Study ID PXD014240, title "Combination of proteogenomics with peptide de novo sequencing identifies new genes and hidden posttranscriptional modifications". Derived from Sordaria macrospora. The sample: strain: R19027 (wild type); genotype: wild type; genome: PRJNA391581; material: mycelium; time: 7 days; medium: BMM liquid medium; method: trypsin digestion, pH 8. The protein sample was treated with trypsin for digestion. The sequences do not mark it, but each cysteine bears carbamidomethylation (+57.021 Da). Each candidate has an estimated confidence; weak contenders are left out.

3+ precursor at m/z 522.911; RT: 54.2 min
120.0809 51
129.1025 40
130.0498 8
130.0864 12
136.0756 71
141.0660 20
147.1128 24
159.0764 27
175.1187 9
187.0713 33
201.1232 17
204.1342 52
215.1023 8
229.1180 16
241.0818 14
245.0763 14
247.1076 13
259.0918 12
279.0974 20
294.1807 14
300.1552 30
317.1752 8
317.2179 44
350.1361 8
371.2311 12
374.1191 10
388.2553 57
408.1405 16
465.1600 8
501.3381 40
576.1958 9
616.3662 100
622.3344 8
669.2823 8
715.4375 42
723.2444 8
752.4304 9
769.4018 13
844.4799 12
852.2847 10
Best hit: GEYDEEEVDLALGK (secure)
Backbone bonds with an ion: 11 of 13 | Protein match: Ran guanine nucleotide release factor (SMACR_05916, A0A8S8ZTW3) | Protein's organism: Sordaria macrospora | Precursor neutral mass: 1565.711 Da | Stretches of unproven order: G1-E2
Fragment ions: 147.1128 is y1; 204.1342 is y2; 317.2179 is y3; 388.2553 is y4; 501.3381 is y5; 616.3662 is y6; 715.4375 is y7; 844.4799 is y8; 187.0713 is b2; 350.1361 is b3; 465.1600 is b4; 723.2444 is b6; 852.2847 is b7; 129.1025 is y1-H2O; 130.0864 is y1-NH3; 371.2311 is y4-NH3; 576.1958 is b5-H2O; 159.0764 is a2; 201.1232 is internal-EV-CO; 215.1023 is internal-VD; 229.1180 is internal-EV; 241.0818 is internal-EE-H2O; 245.0763 is internal-DE; 259.0918 is internal-EE; 279.0974 is internal-YD; 300.1552 is internal-DLA; 374.1191 is internal-DEE; 408.1405 is internal-EYD; 136.0756 is immonium Y